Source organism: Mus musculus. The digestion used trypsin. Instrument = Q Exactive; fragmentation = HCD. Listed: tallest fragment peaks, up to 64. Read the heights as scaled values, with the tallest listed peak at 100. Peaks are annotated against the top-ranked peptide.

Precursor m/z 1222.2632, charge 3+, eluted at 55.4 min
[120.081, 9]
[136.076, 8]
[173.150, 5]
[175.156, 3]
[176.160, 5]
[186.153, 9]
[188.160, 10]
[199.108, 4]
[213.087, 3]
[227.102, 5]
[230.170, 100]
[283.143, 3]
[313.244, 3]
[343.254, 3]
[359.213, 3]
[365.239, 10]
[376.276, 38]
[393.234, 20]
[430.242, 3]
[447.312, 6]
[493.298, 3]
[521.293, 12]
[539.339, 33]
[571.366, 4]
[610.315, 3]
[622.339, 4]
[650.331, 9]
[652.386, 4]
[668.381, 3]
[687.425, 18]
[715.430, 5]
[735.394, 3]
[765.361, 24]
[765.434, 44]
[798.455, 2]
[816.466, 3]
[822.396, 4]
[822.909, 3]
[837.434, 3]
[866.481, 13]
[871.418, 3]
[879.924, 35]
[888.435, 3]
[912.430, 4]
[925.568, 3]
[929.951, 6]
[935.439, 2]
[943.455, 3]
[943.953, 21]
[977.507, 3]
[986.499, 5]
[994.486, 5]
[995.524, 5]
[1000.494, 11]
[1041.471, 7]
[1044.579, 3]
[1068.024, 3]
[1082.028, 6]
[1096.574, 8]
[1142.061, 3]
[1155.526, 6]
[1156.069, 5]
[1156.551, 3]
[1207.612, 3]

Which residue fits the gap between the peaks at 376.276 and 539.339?
The gap comes to 163.063. The residue that fits is tyrosine (Y), residue mass 163.063.

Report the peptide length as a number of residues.
The peptide is 23 residues long.

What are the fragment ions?
- 376.276: y1 +K(+229.16)
- 539.339: y2 +Y
- 668.381: y3 +E
- 765.434: y4 +P
- 866.481: y5 +T
- 995.524: y6 +E
- 1096.574: y7 +T
- 393.234: b1 +(+229.16)-Y
- 521.293: b2 +Q
- 650.331: b3 +E
- 765.361: b4 +D
- 912.430: b5 +F
- 1041.471: b6 +E
- 1155.526: b7 +N
- 879.924: b10++ +MK(+229.16)D
- 943.953: b11++ +Q
- 1000.494: b12++ +I
- 1082.028: b13++ +Y
- 977.507: y6-H2O
- 1207.612: y8-NH3
- 871.418: b10-NH3++
- 935.439: b11-NH3++
- 365.239: a1
- 493.298: a2
- 622.339: a3
- 199.108: internal-TP
- 227.102: internal-PE
- 120.081: imm(F)
- 136.076: imm(Y)
- 230.170: tag ion

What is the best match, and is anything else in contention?
- (+229.16)-YQEDFENMK(+229.16)DQIYFMQTETPEYK(+229.16) (0.99)

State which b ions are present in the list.
b1, b2, b3, b4, b5, b6, b7, b10, b11, b12 and b13.

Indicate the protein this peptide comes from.
Nebulin (Neb, A0A571BF58), residues 307 to 329 (not unique: other genes encoding it, 1).

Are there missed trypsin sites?
Uncut after K9; total 1.